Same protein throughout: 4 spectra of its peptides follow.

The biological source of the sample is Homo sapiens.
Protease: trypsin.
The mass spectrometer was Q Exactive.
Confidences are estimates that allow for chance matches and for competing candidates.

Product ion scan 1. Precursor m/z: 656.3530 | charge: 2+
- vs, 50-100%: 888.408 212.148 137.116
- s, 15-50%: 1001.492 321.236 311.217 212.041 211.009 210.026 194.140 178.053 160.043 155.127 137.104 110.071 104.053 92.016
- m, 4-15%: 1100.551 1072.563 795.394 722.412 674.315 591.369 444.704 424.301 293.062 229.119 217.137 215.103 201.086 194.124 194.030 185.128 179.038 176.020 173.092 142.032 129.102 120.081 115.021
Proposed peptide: SR[+10.0083]YEQVDLVGK[+8.0142] (99%)
Peak identities: {"212.148": "y2", "888.408": "b7", "137.116": "y1-18", "1001.492": "b8", "155.127": "y1", "194.140": "y2-18", "311.217": "y3", "1072.563": "a9", "674.315": "b5", "1100.551": "b9", "424.301": "y4", "444.704": "b7(2+)"}

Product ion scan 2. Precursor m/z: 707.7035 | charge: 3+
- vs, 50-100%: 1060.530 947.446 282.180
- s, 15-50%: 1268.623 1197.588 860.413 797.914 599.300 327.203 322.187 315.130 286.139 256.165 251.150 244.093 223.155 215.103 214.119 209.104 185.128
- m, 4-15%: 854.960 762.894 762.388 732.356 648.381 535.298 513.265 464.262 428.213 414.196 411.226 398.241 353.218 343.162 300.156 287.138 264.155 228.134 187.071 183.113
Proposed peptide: GAVDALAAALAHISGASSFEPR[+10.0083] (99%)
Peak identities: {"947.446": "y9", "282.180": "y2", "1060.530": "y10", "1197.588": "y11", "1268.623": "y12", "860.413": "y8", "215.103": "int. VD", "185.128": "y1", "322.187": "int. LAH", "256.165": "int. ALA", "327.203": "int. ALAA", "286.139": "int. AVD", "209.104": "int. AH", "251.150": "int. HI", "599.300": "y11(2+)", "223.155": "int. HI-28", "214.119": "int. AAA", "797.914": "y16(2+)", "300.156": "int. DAL", "228.134": "b3", "732.356": "y6", "187.071": "int. DA", "343.162": "b4", "411.226": "y3", "414.196": "b5"}

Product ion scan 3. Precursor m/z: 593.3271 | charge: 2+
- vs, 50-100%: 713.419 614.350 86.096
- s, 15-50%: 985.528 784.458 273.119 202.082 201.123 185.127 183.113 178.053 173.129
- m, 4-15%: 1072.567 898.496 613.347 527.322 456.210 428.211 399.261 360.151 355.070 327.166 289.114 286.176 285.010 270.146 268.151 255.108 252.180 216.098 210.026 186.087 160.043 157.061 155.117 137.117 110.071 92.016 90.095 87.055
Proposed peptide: LSSNAVSQITR[+10.0083] (99%)
Peak identities: {"86.096": "immonium L/I", "614.350": "y5", "713.419": "y6", "173.129": "a2", "784.458": "y7", "202.082": "int. SN", "201.123": "b2", "183.113": "b2-18", "185.127": "y1", "273.119": "int. SNA", "985.528": "y9", "286.176": "y2", "270.146": "b3-18", "898.496": "y8", "360.151": "int. SSNA", "87.055": "immonium N", "399.261": "y3", "527.322": "y4", "186.087": "int. NA", "255.108": "int. SNA-18", "216.098": "int. SQ", "1072.567": "y10", "289.114": "int. SSN", "456.210": "b5-17"}

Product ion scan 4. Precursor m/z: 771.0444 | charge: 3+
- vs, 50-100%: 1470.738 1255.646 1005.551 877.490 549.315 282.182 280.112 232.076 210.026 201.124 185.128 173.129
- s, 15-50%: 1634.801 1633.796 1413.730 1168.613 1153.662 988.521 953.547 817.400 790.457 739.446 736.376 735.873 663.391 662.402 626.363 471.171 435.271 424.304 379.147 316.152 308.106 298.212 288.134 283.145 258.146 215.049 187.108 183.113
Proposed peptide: LSVAC[+57.0215]FYGGTSYQSQINHIR[+10.0083] (99%)
Peak identities: {"877.490": "y7", "282.182": "b3-18", "1005.551": "y8", "173.129": "a2", "549.315": "y4", "201.124": "b2", "1470.738": "y13", "280.112": "int. C[+57.0215]F-28", "185.128": "y1", "232.076": "int. AC[+57.0215]", "1255.646": "y10", "298.212": "y2", "435.271": "y3", "662.402": "y5", "1168.613": "y9", "817.400": "y14(2+)", "308.106": "int. C[+57.0215]F", "790.457": "y6", "736.376": "y13(2+) iso1", "187.108": "int. SV", "735.873": "y13(2+)", "1634.801": "y14 iso1", "988.521": "y8-17", "1633.796": "y14", "379.147": "int. AC[+57.0215]F", "258.146": "int. SVA", "183.113": "b2-18", "471.171": "int. C[+57.0215]FY"}

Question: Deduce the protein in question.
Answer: ATP-dependent RNA helicase DDX50 (DDX50, Q9BQ39).

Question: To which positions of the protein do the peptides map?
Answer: LSVACFYGGTSYQSQINHIR (238-257), SRYEQVDLVGK (343-353), GAVDALAAALAHISGASSFEPR (557-578), LSSNAVSQITR (612-622).

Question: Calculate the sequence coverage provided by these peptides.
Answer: Coverage 9% (64/737 residues).